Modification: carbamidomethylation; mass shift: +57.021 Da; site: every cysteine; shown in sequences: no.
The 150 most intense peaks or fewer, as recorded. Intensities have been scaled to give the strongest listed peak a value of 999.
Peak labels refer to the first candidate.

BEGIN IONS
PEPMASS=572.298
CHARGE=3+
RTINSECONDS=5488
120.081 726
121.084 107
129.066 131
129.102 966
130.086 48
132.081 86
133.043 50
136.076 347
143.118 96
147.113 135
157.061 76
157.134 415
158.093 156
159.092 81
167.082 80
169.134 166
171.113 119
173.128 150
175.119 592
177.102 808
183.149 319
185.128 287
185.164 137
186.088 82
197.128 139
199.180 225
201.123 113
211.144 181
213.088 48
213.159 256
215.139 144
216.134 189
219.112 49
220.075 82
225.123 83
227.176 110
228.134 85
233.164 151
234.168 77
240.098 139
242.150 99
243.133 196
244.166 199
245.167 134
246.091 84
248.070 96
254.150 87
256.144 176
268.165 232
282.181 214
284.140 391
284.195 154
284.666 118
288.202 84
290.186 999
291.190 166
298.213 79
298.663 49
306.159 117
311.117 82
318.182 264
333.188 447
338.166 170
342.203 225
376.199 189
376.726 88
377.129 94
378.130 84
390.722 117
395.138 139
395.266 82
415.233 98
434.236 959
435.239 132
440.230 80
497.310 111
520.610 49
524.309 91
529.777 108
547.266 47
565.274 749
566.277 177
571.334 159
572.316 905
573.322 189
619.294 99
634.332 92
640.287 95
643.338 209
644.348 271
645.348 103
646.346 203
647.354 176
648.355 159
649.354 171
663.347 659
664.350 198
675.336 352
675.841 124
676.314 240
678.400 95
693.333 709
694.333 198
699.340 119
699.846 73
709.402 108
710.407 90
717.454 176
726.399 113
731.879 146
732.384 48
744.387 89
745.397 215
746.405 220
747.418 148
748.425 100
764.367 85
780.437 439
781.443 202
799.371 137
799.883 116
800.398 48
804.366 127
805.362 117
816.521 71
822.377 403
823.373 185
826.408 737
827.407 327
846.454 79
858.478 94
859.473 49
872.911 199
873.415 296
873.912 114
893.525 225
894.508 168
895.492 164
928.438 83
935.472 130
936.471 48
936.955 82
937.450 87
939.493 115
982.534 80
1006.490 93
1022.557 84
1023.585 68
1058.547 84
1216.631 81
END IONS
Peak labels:
mz,ion
175.119,y1
333.188,y3
434.236,y4
565.274,y5
693.333,y6
822.377,y7
935.472,y8
1006.490,y9
1216.631,y11
216.134,b2
298.663,b5^2
709.402,b6
780.437,b7
390.722,b7^2
893.525,b8
1022.557,b9
158.093,y1-17
547.266,y5-18
676.314,y6-17
338.166,y6-18^2
804.366,y7-18
282.181,PLA internal
298.213,LAL internal
395.266,PLAL internal
524.309,PLALE internal
678.400,PWPLAL internal
159.092,W immonium
435.239,y4+i
566.277,y5+i
694.333,y6+i
710.407,b6+i
781.443,b7+i
805.362,y7-18+i
823.373,y7+i
936.471,y8+i
Hits:
  SKPWPLALEQMTGTR: 0.90
Chemical formula: C76H123N21O22S
Calculated monoisotopic mass: 1713.8872 Da
Taxon: Nematostella vectensis
Measured neutral mass: 1713.872 Da
Order taken from the database: S1-K2, P3-W4, G13-T14

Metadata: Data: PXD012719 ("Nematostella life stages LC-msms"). Material from Nematostella vectensis was analysed. The study compares proteomes, especially toxin abundances, across life stages of the sea anemone Nematostella vectensis. Unfertilized eggs (4 replicates) were re-run separately from other stages to avoid carry-over of abundant adult toxins, and one adult female sample was re-run for comparability with the earlier dataset. Cleaved with trypsin. Fragmentation was carried out by HCD, with Q Exactive as the instrument.